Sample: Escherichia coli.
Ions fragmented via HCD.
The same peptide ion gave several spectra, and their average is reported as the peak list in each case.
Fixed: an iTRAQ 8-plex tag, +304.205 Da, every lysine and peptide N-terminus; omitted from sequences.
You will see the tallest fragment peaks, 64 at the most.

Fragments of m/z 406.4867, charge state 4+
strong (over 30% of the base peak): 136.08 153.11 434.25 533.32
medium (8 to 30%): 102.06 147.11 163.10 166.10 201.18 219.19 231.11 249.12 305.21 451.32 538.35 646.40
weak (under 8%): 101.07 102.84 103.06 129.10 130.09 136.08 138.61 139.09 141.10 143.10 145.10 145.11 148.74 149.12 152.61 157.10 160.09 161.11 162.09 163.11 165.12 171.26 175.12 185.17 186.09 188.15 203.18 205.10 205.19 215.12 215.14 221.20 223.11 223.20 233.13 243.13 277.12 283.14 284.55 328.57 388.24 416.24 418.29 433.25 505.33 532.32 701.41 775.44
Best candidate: EVIEFYSK, firm, 99%
Molecular formula: C62[13C]14H119N15[15N]2O21; Monoisotopic mass: 1621.9177 Da; Intensity explained: 54%; Cleavages seen: 7 of 7; Source protein: Trigger factor (tig, P0A850)
Peaks accounted for:
451.32: y1
538.35: y2
701.41: y3
434.25: b1
533.32: b2
646.40: b3
775.44: b4
416.24: y4-NH3^2
505.33: a2
215.14: internal IE-CO
243.13: internal IE
249.12: internal EF-CO
277.12: internal EF
102.06: imm(E)
136.08: imm(Y)
305.21: cleaved tag